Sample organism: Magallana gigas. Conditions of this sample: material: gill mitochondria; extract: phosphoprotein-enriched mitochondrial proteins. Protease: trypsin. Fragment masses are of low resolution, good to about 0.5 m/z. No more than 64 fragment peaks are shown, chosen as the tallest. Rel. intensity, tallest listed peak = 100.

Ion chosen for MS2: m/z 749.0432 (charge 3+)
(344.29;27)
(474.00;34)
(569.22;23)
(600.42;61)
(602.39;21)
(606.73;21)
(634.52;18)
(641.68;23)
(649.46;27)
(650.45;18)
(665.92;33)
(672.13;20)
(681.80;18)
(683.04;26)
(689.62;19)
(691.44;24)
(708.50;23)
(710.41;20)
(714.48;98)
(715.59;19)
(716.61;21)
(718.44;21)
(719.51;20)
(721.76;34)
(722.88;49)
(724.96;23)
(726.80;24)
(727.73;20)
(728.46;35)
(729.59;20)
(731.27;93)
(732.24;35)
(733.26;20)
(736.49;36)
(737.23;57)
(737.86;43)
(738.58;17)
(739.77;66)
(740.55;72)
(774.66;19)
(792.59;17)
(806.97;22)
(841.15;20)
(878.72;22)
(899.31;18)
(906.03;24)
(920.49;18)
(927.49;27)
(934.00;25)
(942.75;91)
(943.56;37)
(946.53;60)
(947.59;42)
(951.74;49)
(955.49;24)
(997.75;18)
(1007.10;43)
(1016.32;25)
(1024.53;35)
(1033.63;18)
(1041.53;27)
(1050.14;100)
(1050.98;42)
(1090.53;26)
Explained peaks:
- 946.53: y9
- 1033.63: y10
- 1090.53: y11
- 602.39: y12^2
- 951.74: y19^2
- 1016.32: y20^2
- 714.48: b7
- 955.49: b9
- 606.73: b12^2
- 1050.14: b21^2
- 1024.53: b10-H2O
- 934.00: b19-H2O^2
- 715.59: b7 isotope
- 947.59: y9 isotope
Leading candidate: TLEPTGDQISIGSPSSSVQDVK, high
Bonds covered: 9 of 21 | Precursor neutral mass: 2244.108 Da | Residues the ladder does not order: T1-L2, P4-D7, Q8-I9, P14-V21